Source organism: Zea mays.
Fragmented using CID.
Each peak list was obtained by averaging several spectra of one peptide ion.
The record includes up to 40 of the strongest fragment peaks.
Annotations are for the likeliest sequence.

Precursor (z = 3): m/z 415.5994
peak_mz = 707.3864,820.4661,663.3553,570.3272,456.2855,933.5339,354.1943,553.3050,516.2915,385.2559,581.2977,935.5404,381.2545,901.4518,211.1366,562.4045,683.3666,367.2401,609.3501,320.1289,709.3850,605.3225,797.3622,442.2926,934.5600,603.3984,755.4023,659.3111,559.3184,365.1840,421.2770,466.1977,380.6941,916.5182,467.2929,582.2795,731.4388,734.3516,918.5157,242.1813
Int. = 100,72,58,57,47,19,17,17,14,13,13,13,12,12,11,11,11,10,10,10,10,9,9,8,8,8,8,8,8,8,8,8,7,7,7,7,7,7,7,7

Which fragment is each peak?
| m/z | ion |
|---|---|
| 456.2855 | y4 |
| 570.3272 | y5 +N |
| 707.3864 | y6 +H |
| 354.1943 | y6^2+ |
| 820.4661 | y7 +L |
| 933.5339 | y8 +L |
| 553.3050 | y5-NH3 |
| 916.5182 | y8-NH3 |
| 211.1366 | int PL |
| 365.1840 | int LHN |

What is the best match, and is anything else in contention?
LVVLLHNPLAR, 99%